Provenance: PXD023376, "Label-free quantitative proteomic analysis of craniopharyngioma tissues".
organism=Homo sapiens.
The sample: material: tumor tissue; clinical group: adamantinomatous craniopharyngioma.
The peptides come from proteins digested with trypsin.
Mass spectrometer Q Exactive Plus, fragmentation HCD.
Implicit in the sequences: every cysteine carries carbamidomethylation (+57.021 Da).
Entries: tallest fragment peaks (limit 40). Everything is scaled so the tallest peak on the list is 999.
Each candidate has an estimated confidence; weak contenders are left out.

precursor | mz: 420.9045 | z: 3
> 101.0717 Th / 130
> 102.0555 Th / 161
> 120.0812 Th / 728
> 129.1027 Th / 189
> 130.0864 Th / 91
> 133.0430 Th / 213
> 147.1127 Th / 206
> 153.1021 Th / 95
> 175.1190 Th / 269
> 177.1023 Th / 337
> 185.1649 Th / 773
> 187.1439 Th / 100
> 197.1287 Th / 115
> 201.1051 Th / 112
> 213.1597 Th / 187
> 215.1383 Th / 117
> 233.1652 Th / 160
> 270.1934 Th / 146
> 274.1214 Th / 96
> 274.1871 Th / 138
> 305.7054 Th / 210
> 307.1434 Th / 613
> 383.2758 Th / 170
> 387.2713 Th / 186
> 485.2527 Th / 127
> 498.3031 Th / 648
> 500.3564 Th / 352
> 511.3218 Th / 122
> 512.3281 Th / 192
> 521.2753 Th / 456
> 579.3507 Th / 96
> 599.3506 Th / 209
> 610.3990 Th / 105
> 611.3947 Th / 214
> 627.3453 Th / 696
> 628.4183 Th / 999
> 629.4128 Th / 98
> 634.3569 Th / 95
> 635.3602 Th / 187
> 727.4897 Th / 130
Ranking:
* RILDELTLCK	0.99
Mods: only the fixed ones
Molecular formula: C54H97N15O17S
Mass error: +0.7 ppm
Intensity explained: 38%
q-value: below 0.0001
Precursor neutral mass: 1259.692 Da
Ion assignments: 102.06 -> immonium E, 129.10 -> y1-H2O, 130.09 -> y1-NH3, 133.04 -> immonium C(cam), 147.11 -> y1, 270.19 -> b2, 307.14 -> y2, 383.28 -> b3, 498.30 -> b4, 521.28 -> y4, 599.35 -> a5, 627.35 -> b5, 634.36 -> y5